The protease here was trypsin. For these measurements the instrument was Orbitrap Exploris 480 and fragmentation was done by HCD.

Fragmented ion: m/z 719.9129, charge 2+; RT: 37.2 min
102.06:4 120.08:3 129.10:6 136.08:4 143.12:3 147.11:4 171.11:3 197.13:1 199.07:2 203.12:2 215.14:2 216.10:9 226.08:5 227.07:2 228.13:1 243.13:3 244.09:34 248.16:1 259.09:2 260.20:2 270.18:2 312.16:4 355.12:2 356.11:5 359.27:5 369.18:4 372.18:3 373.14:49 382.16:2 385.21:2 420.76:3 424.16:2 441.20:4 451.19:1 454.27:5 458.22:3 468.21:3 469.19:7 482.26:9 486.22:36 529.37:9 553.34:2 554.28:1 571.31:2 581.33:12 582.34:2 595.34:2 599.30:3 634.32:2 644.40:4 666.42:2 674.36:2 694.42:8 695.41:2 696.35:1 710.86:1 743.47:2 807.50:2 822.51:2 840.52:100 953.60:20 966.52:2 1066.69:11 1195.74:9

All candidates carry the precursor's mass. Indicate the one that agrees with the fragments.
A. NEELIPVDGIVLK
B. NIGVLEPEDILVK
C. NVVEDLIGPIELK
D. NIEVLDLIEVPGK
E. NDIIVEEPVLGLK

A

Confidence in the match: high
Fragment assignments: 147.11 y1, 260.20 y2, 359.27 y3, 529.37 y5, 644.40 y6, 743.47 y7, 840.52 y8, 420.76 y8^2, 953.60 y9, 1066.69 y10, 1195.74 y11, 244.09 b2, 373.14 b3, 486.22 b4, 599.30 b5, 696.35 b6, 129.10 y1-H2O, 822.51 y8-H2O, 226.08 b2-H2O, 227.07 b2-NH3, 355.12 b3-H2O, 356.11 b3-NH3, 468.21 b4-H2O, 469.19 b4-NH3, 216.10 a2, 458.22 a4, 571.31 a5, 143.12 int(GI-CO), 171.11 int(GI), 197.13 int(PV), 215.14 int(EL-CO), 243.13 int(EL), 259.09 int(EE), 270.18 int(GIV), 312.16 int(PVD), 369.18 int(PVDG), 372.18 int(EEL), 385.21 int(VDGI), 482.26 int(PVDGI), 581.33 int(PVDGIV), 102.06 immonium E